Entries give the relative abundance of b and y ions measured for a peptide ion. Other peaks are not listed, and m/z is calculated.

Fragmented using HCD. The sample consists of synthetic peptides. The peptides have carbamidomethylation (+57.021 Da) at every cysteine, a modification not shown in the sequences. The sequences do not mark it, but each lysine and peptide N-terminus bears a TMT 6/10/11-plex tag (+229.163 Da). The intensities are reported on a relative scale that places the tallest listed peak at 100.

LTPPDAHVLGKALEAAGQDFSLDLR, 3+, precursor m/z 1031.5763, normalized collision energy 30
- 175.119: 12% <y1>
- 288.203: 100% <y2>
- 343.254: 31% <b1>
- 403.230: 3% <y3>
- 444.302: 48% <b2>
- 481.269: 9% <b7^2+>
- 516.314: 1% <y4>
- 525.764: 1% <y9^2+>
- 530.803: 6% <b8^2+>
- 587.345: 3% <b9^2+>
- 603.346: 3% <y5>
- 615.856: 1% <b10^2+>
- 750.414: 31% <y6>
- 753.434: 33% <b5>
- 794.485: 17% <b11^2+>
- 824.472: 7% <b6>
- 830.003: 15% <b12^2+>
- 865.441: 4% <y7>
- 886.545: 18% <b13^2+>
- 932.012: 3% <y15^2+>
- 951.067: 29% <b14^2+>
- 960.523: 12% <y16^2+>
- 961.530: 7% <b7>
- 986.585: 17% <b15^2+>
- 1017.065: 7% <y17^2+>
- 1022.104: 18% <b16^2+>
- 1050.521: 11% <y9>
- 1060.599: 6% <b8>
- 1066.599: 7% <y18^2+>
- 1114.644: 6% <b18^2+>
- 1121.559: 10% <y10>
- 1135.129: 6% <y19^2+>
- 1170.647: 44% <y20^2+>
- 1172.157: 40% <b19^2+>
- 1173.683: 5% <b9>
- 1192.596: 15% <y11>
- 1230.704: 2% <b10>
- 1245.692: 4% <b20^2+>
- 1276.687: 9% <y22^2+>
- 1321.638: 10% <y12>
- 1325.214: 59% <y23^2+>
- 1345.750: 3% <b22^2+>
- 1375.737: 25% <y24^2+>
- 1403.263: 67% <b23^2+>
- 1434.722: 7% <y13>
- 1459.805: 7% <b24^2+>
- 1505.759: 8% <y14>
- 1920.039: 3% <y16>

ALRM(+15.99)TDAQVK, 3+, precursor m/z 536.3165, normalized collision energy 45
- 285.700: 22% <b3^2+>
- 301.207: 38% <b1>
- 376.276: 100% <y1>
- 414.291: 35% <b2>
- 467.255: 4% <b6^2+>
- 475.344: 58% <y2>
- 603.403: 19% <y3>
- 674.440: 44% <y4>
- 789.467: 24% <y5>
- 890.514: 7% <y6>

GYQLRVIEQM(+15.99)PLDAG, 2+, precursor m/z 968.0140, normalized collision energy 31
- 262.103: 8% <y3>
- 287.192: 15% <b1>
- 450.255: 15% <b2>
- 472.240: 88% <y5>
- 530.329: 8% <b7^2+>
- 578.314: 15% <b3>
- 594.851: 38% <b8^2+>
- 619.276: 4% <y6>
- 658.880: 69% <b9^2+>
- 691.398: 12% <b4>
- 732.398: 58% <b10^2+>
- 780.924: 8% <b11^2+>
- 837.466: 23% <b12^2+>
- 847.499: 8% <b5>
- 894.979: 100% <b13^2+>
- 930.498: 23% <b14^2+>
- 946.567: 4% <b6>
- 1059.651: 12% <b7>
- 1188.694: 19% <b8>
- 1316.752: 15% <b9>
- 1463.788: 8% <b10>